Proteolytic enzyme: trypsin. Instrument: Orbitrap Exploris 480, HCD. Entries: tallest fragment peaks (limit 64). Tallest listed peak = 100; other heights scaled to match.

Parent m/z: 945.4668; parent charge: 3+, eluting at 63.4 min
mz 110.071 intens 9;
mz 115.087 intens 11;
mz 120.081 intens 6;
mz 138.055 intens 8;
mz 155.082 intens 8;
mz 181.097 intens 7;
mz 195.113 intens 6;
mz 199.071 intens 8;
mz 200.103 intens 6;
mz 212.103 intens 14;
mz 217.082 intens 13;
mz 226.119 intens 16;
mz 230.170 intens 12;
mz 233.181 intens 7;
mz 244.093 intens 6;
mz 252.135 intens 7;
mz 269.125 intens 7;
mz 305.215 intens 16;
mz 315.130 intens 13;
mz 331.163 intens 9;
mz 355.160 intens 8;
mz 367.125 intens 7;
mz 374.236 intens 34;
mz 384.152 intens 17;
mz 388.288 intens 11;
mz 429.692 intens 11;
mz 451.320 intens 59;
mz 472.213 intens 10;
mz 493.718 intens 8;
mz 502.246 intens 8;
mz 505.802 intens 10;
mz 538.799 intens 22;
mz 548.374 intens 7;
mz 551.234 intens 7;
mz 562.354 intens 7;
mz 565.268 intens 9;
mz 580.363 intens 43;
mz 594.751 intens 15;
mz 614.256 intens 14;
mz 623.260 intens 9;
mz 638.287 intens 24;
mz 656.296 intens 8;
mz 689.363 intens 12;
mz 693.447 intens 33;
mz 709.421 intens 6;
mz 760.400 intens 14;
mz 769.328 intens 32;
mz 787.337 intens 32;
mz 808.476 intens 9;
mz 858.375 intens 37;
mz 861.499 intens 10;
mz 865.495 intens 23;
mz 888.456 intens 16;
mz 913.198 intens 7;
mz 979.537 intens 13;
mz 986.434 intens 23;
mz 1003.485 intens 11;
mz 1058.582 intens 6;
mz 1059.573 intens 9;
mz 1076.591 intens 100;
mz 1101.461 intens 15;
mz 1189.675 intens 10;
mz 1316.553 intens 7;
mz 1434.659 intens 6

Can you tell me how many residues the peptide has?
Length: 21 residues.

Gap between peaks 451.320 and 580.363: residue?
A residue mass of 129.043, that of glutamate (E), matches the observed gap of 129.043.

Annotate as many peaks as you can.
y1 = 451.320; y2 = 580.363; y3 = 693.447; y4 = 808.476; y5 = 865.495; y6 = 979.537; y7 = 1076.591; y7²⁺ = 538.799; y8 = 1189.675; b1 = 472.213; b3 = 656.296; b4 = 787.337; b5 = 858.375; b6 = 986.434; b7 = 1101.461; b10 = 1316.553; y2-H2O = 562.354; y7-H2O = 1058.582; y7-NH3 = 1059.573; b3-H2O = 638.287; b4-H3PO4 = 689.363; b4-H2O = 769.328; b5-H3PO4 = 760.400; b6-H3PO4 = 888.456; b7-H3PO4 = 1003.485; b12-H3PO4 = 1434.659; internal SE-H2O = 199.071; internal AQ = 200.103; internal PN = 212.103; internal SE = 217.082; internal QD = 244.093; internal PNG = 269.125; internal AQD = 315.130; internal PNGD = 384.152; intact tag = 305.215

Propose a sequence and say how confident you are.
(tmtpro)-S(ph)PSMAQDSGASELLPNGDLEK(tmtpro) (prob. 99%)

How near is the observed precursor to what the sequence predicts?
That is an error of +3.0 ppm, since the calculated m/z is 945.4640.

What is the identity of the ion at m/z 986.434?
Assignment for m/z 986.434: b6, i.e. the first 6 residues (SPSMAQ), charge 1+.

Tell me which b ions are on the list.
b1, b3, b4, b5, b6, b7 and b10.

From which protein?
DNA (cytosine-5)-methyltransferase 3A (DNMT3A, Q9Y6K1), residues 75 to 95.